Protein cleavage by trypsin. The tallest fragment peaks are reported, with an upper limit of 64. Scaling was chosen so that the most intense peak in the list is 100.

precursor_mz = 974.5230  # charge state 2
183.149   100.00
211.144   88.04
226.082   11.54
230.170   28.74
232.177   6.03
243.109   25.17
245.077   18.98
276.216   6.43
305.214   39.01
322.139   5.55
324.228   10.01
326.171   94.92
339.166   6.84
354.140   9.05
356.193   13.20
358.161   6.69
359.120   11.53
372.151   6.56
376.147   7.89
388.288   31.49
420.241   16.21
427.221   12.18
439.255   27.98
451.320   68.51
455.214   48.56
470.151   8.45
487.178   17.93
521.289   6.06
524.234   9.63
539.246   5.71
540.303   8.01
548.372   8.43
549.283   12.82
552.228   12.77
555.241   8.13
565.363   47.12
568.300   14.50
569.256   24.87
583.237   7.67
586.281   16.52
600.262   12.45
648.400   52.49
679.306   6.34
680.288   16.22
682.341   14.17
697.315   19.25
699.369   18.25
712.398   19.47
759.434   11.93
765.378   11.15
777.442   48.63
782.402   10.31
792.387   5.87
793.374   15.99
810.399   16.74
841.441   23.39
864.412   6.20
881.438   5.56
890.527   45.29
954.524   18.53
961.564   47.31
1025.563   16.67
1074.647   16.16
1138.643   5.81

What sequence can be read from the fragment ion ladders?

At charge 2+, a precursor m/z of 974.5230 gives a neutral mass of 1947.031 Da.

y ions in order from the C-terminus, measured from water plus a proton (19.018):
y1 451.320: +432.302 = K(+304.21)
y2 565.363: +114.043 = N
y3 712.398: +147.035 = M(+15.99)
y4 841.441: +129.043 = E
y5 954.524: +113.083 = L/I
y6 1025.563: +71.039 = A
y7 1138.643: +113.080 = L/I
From the last y ion to the whole peptide (MH+): 809.40 = an unassigned stretch

From the N-terminus, the b series, with one proton (1.007) as its origin:
b2 211.144: +210.137 = possibly L/I + P
b3 324.228: +113.084 = L/I
b4 439.255: +115.027 = D
b5 568.300: +129.045 = E
b6 682.341: +114.041 = N
b7 810.399: +128.058 = Q

Result: [gap 210.137]LDENQLALEM(ox)NK(tmtpro), incomplete where a mass is shown. Each L may be isoleucine.

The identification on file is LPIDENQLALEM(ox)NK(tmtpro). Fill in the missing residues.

The gap of 210.137 is LP, calculated 210.137.
The peptide's calculated mass is 1947.031 Da.

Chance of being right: 99%
Fragment annotation:
183.149 a2+
211.144 b2+
305.214 intact tag
324.228 b3+
326.171 internal PID
354.140 internal ENQ-H2O
356.193 internal NQL
358.161 internal IDE
359.120 internal DEN
372.151 internal ENQ
439.255 b4+
451.320 y1+
455.214 internal PIDE
487.178 internal DENQ
540.303 a5+
565.363 y2+
568.300 b5+
569.256 internal PIDEN
648.400 y3-CH4SO+
682.341 b6+
697.315 internal PIDENQ
712.398 y3+
777.442 y4-CH4SO+
782.402 a7+
792.387 b7-H2O+
793.374 b7-NH3+
810.399 b7+
841.441 y4+
890.527 y5-CH4SO+
954.524 y5+
961.564 y6-CH4SO+
1025.563 y6+
1074.647 y7-CH4SO+
1138.643 y7+